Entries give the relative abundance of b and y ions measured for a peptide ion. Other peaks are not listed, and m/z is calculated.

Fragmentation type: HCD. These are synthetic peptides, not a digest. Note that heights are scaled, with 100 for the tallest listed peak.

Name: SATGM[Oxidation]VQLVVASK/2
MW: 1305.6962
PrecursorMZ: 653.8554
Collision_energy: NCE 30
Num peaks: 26
147.11 26 y1
159.08 60 b2
234.14 62 y2
260.12 25 b3
305.18 96 y3
317.15 6 b4
404.25 87 y4
422.27 2 y8²⁺
464.18 12 b5
495.79 17 y9²⁺
503.32 42 y5
524.30 9 y10²⁺
563.25 7 b6
574.82 46 y11²⁺
610.34 2 y12²⁺
616.40 49 y6
691.31 3 b7
744.46 100 y7
804.39 10 b8
843.53 98 y8
903.46 9 b9
990.57 19 y9
1002.53 3 b10
1047.59 66 y10
1073.57 2 b11
1148.63 30 y11

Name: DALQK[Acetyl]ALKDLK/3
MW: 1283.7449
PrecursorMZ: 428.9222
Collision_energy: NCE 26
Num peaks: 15
147.11 10 y1
187.07 28 b2
260.20 50 y2
300.16 4 b3
344.22 1 y6²⁺
375.22 4 y3
429.28 15 y7²⁺
493.31 43 y8²⁺
503.32 4 y4
549.85 100 y9²⁺
585.37 7 y10²⁺
616.40 4 y5
687.44 10 y6
857.55 14 y7
910.54 1 b8

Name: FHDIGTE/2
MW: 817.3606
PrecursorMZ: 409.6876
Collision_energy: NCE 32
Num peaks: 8
148.06 100 y1
249.11 15 y2
285.13 76 b2
336.16 2 b6²⁺
400.16 90 b3
513.25 8 b4
570.27 21 b5
671.31 7 b6

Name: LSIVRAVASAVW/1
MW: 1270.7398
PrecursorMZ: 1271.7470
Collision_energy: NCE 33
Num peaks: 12
201.12 15 b2
205.10 15 y1
314.21 42 b3
413.28 19 b4
569.38 100 b5
640.41 15 b6
739.48 14 b7
810.52 26 b8
859.48 17 y8
897.55 17 b9
968.59 50 b10
1067.66 70 b11

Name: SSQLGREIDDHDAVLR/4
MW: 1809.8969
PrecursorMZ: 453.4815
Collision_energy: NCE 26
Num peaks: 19
175.07 18 b2
175.12 7 y1
288.20 7 y2
303.13 2 b3
355.70 17 y6²⁺
387.27 10 y3
413.21 46 y7²⁺
416.21 3 b4
446.90 8 y11³⁺
458.31 21 y4
465.90 36 y12³⁺
470.73 8 y8²⁺
503.60 69 y13³⁺
527.27 2 y9²⁺
546.28 100 y14³⁺
573.34 29 y5
575.30 71 y15³⁺
698.35 4 y12²⁺
754.89 3 y13²⁺

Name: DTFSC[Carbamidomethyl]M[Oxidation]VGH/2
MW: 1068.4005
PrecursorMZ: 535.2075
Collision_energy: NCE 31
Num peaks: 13
156.08 16 y1
213.10 26 y2
217.08 42 b2
310.12 10 y5²⁺
312.17 14 y3
353.64 12 y6²⁺
364.15 4 b3
427.17 47 y7²⁺
451.18 6 b4
459.20 17 y4
619.23 41 y5
706.26 100 y6
853.33 41 y7

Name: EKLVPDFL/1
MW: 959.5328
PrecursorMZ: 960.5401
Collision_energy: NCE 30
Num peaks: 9
258.14 34 b2
279.17 21 y2
371.23 44 b3
394.20 2 y3
470.30 54 b4
491.25 100 y4
590.32 16 y5
682.38 3 b6
829.45 4 b7

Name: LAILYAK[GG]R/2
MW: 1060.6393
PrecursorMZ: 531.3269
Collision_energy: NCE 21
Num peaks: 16
175.12 5 y1
185.13 28 b2
298.21 54 b3
382.72 5 y5²⁺
411.30 24 b4
417.26 10 y2
439.27 59 y6²⁺
474.78 10 y7²⁺
488.29 35 y3
574.36 9 b5
645.40 3 b6
651.36 100 y4
764.44 74 y5
877.53 29 y6
887.53 5 b7
948.56 6 y7

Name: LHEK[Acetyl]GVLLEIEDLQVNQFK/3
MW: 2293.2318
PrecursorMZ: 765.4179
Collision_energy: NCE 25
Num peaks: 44
147.11 13 y1
251.15 4 b2
294.18 29 y2
353.70 2 b6²⁺
380.19 1 b3
382.21 4 y6²⁺
410.24 17 b7²⁺
422.24 14 y3
438.75 5 y7²⁺
466.78 24 b8²⁺
531.30 57 b9²⁺
536.28 73 y4
550.30 7 b4
560.79 5 y9²⁺
587.85 20 b10²⁺
607.32 3 b5
617.33 13 y10²⁺
635.35 65 y5
652.37 10 b11²⁺
681.85 1 y11²⁺
706.39 50 b6
709.88 46 b12²⁺
738.39 2 y12²⁺
763.41 71 y6
766.42 16 b13²⁺
794.93 1 y13²⁺
819.47 67 b7
830.45 13 b14²⁺
876.49 28 y7
879.99 13 b15²⁺
932.56 50 b8
937.01 3 b16²⁺
991.52 66 y8
1001.04 8 b17²⁺
1061.60 100 b9
1074.57 4 b18²⁺
1120.56 63 y9
1174.68 17 b10
1233.65 23 y10
1303.73 6 b11
1362.69 10 y11
1418.75 12 b12
1475.77 3 y12
1531.84 3 b13

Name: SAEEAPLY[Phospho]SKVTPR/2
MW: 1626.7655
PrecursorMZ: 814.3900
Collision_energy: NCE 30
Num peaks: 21
159.08 10 b2
272.17 7 y2
288.12 11 b3
373.22 12 y3
417.16 12 b4
465.73 1 y7²⁺
472.29 4 y4
488.20 9 b5
522.27 3 y8²⁺
570.79 67 y9²⁺
600.38 3 y5
606.31 24 y10²⁺
670.83 4 y11²⁺
687.41 9 y6
735.36 5 y12²⁺
930.44 10 y7
1043.53 6 y8
1140.58 100 y9
1211.62 15 y10
1255.56 1 b11
1340.66 3 y11

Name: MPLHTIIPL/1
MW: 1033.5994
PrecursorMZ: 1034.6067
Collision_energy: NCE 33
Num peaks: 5
342.18 17 b3
479.24 48 b4
580.29 97 b5
693.38 100 b6
806.46 51 b7

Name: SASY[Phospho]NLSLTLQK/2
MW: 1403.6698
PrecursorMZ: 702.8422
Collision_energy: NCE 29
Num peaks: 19
147.11 16 y1
159.08 23 b2
246.11 12 b3
275.17 18 y2
388.26 20 y3
489.14 4 b4
489.30 45 y4
602.39 22 y5
603.18 8 b5
623.81 32 y10²⁺
659.33 6 y11²⁺
689.42 100 y6
716.27 12 b6
802.50 32 y7
803.30 1 b7
916.38 2 b8
916.55 44 y8
1159.58 22 y9
1246.61 29 y10

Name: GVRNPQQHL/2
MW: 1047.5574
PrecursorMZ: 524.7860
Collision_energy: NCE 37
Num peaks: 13
157.10 5 b2
262.65 3 b5²⁺
269.16 67 y2
313.20 17 b3
326.68 12 b6²⁺
390.71 8 b7²⁺
427.24 32 b4
459.24 9 b8²⁺
524.29 5 b5
525.28 13 y4
622.33 9 y5
652.35 63 b6
780.41 100 b7

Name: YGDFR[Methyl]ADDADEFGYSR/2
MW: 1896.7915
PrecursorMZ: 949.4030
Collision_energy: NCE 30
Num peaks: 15
175.12 5 y1
262.15 3 y2
336.12 5 b3
482.24 2 y4
629.30 10 y5
758.35 24 y6
781.85 100 y13²⁺
839.37 12 b7
944.41 23 y8
954.40 17 b8
1059.44 12 y9
1140.46 14 b10
1174.46 5 y10
1245.50 7 y11
1269.50 3 b11